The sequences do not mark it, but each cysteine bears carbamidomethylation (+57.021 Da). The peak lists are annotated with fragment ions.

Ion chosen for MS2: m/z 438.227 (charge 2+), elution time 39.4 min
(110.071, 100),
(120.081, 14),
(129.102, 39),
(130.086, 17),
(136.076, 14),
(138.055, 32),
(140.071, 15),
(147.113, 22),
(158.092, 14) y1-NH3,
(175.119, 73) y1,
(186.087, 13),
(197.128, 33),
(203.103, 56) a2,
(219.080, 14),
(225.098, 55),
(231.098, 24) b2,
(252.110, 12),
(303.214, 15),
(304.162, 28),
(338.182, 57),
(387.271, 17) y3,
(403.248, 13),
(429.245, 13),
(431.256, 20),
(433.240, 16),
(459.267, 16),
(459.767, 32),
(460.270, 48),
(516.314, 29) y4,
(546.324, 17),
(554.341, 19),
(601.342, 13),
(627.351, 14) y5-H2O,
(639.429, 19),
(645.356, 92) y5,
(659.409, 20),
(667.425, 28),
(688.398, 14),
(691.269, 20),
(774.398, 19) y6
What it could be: {"TEEEVLR": 0.98}
Modified residues: none
Matched intensity: 30%
Bond coverage: 5 of 6
From protein: Tyrosine--tRNA ligase (tyrS, A0A857DPG7)
Neutral mass: 874.439 Da
Residues the ladder does not order: V5-L6

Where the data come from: The peptides result from digestion with trypsin. Spectra were acquired by HCD fragmentation; the instrument was Orbitrap Exploris 480.